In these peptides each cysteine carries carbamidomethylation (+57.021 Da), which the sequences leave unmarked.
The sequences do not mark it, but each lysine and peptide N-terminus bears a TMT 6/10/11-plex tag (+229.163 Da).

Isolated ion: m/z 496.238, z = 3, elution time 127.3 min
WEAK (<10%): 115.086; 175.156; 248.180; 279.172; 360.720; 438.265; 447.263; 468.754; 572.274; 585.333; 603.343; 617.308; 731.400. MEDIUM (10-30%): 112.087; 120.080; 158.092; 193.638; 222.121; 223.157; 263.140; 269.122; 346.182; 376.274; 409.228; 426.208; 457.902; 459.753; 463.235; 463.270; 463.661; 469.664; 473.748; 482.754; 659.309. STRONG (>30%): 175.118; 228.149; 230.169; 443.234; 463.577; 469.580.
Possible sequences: {"RS[Phospho]FQSEPGNR": "90%", "RSFQS[Phospho]EPGNR": "5%"}
Theoretical neutral mass: 1485.6928 Da | Explained intensity: 60% | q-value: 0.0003 | From protein: PAS domain-containing protein (CHLRE_02g142166v5, A0A2K3E4J2) | Protein positions: 2170-2179 | Stretches of unproven order: S2-Q4, G8-N9
Matched peaks under the best match: 175.118 (y1), 346.182 (y3), 443.234 (y4), 222.121 (y4++), 572.274 (y5), 659.309 (y6), 193.638 (b1++), 158.092 (y1-NH3), 426.208 (y4-NH3), 228.149 (b2-H3PO4++), 409.228 (b5-H3PO4++), 473.748 (b6-H3PO4++), 463.577 (p-H3PO4+++), 269.122 (PGN internal), 112.087 (imm R-NH3), 120.080 (imm F), 230.169 (tag ion)

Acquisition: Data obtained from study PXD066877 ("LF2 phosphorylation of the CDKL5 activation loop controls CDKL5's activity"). This one is from Chlamydomonas reinhardtii. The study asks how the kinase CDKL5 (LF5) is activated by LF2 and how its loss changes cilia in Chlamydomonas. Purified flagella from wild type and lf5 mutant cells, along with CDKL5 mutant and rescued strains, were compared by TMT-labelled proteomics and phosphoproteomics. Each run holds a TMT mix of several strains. Sample details: method: TMT 6-plex, Q Exactive Plus. The proteins underwent trypsin digestion. Precursors were fragmented using HCD.